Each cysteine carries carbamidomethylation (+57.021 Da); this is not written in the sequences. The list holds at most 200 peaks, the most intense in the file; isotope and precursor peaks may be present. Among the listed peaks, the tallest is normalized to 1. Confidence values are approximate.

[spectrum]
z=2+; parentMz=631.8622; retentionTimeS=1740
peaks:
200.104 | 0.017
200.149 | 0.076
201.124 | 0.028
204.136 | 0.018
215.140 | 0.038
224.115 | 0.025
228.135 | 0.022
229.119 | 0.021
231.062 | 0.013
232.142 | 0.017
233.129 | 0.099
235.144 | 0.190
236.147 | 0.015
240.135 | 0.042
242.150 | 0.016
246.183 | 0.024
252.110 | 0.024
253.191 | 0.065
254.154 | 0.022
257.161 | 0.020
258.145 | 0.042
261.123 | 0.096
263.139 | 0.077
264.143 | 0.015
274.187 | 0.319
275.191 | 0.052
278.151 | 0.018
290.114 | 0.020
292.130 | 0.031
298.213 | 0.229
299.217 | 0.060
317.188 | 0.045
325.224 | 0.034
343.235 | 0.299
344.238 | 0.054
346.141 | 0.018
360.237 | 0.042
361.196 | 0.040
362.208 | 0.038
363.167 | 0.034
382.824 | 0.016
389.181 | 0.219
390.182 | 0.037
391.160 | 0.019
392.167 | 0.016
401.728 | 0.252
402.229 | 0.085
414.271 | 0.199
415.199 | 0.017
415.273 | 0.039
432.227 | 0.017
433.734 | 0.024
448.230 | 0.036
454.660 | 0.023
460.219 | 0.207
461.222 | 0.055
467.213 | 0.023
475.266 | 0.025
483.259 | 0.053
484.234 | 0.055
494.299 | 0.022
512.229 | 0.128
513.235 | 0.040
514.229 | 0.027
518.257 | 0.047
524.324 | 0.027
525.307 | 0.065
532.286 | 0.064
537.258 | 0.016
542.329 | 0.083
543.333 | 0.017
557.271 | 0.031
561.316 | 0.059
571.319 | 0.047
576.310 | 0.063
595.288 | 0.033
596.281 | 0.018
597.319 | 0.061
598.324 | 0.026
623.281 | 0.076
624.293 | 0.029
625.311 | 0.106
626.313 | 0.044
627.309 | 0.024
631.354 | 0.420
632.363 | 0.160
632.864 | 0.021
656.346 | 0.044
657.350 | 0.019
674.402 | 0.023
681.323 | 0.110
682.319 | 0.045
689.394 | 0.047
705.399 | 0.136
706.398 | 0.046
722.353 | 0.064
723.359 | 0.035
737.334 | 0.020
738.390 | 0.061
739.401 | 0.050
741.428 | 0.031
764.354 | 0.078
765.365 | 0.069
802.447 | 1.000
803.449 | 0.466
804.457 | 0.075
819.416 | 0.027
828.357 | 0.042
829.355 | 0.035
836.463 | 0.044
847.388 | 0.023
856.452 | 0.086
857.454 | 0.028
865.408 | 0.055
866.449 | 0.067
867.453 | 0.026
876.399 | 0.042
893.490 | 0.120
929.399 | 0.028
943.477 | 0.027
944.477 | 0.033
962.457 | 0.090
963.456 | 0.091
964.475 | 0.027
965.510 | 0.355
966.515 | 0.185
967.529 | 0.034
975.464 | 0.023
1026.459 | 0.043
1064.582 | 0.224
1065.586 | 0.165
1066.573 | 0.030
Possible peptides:
- VVVYPYQAPVK (prob. 99%)
PTMs: none | Molecular formula: C62H95N13O15 | Mass error: +2.2 ppm | Explained intensity: 49% | Bond coverage: 8 of 10 | Protein: Arylphorin (LOC113516268, Q24995) | Residues: 629-639
Interpreted peaks:
246.183  y2+
343.235  y3+
414.271  y4+
542.329  y5+
705.399  y6+
802.447  y7+
401.728  y7++
965.510  y8+
483.259  y8++
1064.582  y9+
298.213  b3+
325.224  y3-H2O+
525.307  y5-NH3+
362.208  internal VVY
363.167  internal YQA
389.181  internal PYQ
460.219  internal PYQA
557.271  internal PYQAP
656.346  internal PYQAPV
299.217  b3+ isotope
344.238  y3+ isotope
390.182  internal PYQ isotope
402.229  y7++ isotope
415.273  y4+ isotope
461.222  internal PYQA isotope
543.333  y5+ isotope
657.350  internal PYQAPV isotope
706.398  y6+ isotope
803.449  y7+ isotope
804.457  y7+ 2nd isotope
966.515  y8+ isotope
1065.586  y9+ isotope

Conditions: Origin (species): Galleria mellonella. Recorded for this sample: material: saliva; time: larva; medium: beeswax. Protease for the digest: trypsin. Analysis was carried out on Q Exactive HF.